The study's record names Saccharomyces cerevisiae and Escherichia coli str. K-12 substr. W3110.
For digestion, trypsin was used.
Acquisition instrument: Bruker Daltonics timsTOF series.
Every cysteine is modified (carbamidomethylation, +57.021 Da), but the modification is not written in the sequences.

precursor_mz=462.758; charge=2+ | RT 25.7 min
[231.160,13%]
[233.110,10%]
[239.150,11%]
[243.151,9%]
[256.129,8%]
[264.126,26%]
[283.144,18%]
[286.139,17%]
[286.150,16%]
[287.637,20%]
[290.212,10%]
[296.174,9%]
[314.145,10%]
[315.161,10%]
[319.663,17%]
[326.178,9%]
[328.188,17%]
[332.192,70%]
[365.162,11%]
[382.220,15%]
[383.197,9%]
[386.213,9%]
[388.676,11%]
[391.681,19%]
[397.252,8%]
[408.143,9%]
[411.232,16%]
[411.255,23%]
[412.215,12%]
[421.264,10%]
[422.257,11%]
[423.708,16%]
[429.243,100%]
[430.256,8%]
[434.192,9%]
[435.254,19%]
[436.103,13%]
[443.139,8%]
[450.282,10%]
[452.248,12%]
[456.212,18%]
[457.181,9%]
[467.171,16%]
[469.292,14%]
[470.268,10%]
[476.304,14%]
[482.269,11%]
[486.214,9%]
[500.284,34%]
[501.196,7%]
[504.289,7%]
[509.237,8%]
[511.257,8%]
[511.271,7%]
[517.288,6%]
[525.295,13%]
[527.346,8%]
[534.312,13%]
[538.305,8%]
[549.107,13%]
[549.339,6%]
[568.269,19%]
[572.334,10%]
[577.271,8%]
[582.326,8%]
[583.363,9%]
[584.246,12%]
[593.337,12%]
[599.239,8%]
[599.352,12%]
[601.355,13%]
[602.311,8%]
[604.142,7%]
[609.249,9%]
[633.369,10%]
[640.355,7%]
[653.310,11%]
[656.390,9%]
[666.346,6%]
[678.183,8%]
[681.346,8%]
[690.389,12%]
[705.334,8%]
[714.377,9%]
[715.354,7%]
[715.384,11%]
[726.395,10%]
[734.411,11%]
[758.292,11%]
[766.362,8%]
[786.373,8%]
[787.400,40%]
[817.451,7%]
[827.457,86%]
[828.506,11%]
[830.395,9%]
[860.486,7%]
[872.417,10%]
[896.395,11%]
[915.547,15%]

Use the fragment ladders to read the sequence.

The precursor ion (m/z 462.758, charge 2+) has a neutral mass of 923.501 Da.

Take water plus a proton (19.018) as the start and read the y series from the C-terminus:
y(n) 332.192: +313.174 = a gap, left open
y(n) 429.243: +97.051 = P
y(n) 500.284: +71.041 = A
y(n) 599.352: +99.068 = V
y(n) 714.377: +115.025 = D
y(n) 827.457: +113.080 = L/I
Spacing between the final y ion and MH+: 97.05 = P

These singly charged ions give only part of the sequence: PLDVAP[313.174]. Each L may be isoleucine.

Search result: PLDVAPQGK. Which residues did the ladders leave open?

313.174: QGK, 313.175 by calculation
Its calculated mass is 923.508 Da, and the precursor gives 923.501.

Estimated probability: 0.99
Peaks accounted for:
  286.139 int. DVA
  315.161 y3-NH3
  328.188 int. LDV
  332.192 y3
  411.232 y4-H2O
  412.215 y4-NH3
  429.243 y4
  500.284 y5
  582.326 y6-NH3
  593.337 b6
  599.352 y6
  714.377 y7
  827.457 y8